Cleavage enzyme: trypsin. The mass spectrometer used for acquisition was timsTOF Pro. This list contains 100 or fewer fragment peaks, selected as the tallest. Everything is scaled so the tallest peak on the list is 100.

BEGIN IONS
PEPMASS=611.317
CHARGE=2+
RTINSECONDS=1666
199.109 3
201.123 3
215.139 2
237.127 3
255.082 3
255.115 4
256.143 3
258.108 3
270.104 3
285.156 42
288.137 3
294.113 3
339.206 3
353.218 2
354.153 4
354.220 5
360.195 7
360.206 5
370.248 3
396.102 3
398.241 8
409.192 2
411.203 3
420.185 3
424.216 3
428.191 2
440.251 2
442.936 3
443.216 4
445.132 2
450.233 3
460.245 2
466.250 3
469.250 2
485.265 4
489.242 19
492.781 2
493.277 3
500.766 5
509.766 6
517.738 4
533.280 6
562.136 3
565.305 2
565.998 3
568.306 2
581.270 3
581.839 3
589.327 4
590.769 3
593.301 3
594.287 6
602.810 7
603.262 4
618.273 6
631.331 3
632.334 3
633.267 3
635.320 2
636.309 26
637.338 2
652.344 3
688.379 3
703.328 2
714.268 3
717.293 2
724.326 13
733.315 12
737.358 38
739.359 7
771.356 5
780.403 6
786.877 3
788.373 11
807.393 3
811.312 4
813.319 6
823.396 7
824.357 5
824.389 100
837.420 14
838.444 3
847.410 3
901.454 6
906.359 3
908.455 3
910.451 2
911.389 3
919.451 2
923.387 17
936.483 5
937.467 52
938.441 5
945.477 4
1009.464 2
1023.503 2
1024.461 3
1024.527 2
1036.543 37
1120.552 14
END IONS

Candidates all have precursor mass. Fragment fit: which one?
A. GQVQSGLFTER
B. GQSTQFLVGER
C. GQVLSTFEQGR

Option C: GQVLSTFEQGR.

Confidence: near certain
Peak assignments: 201.123 (internal-LS), 258.108 (internal-EQ), 285.156 (b3), 360.195 (y3), 370.248 (a4), 398.241 (b4), 489.242 (y4), 509.766 (y9-H2O(2+)), 568.306 (b6-H2O), 636.309 (y5), 737.358 (y6), 824.389 (y7), 937.467 (y8), 1036.543 (y9)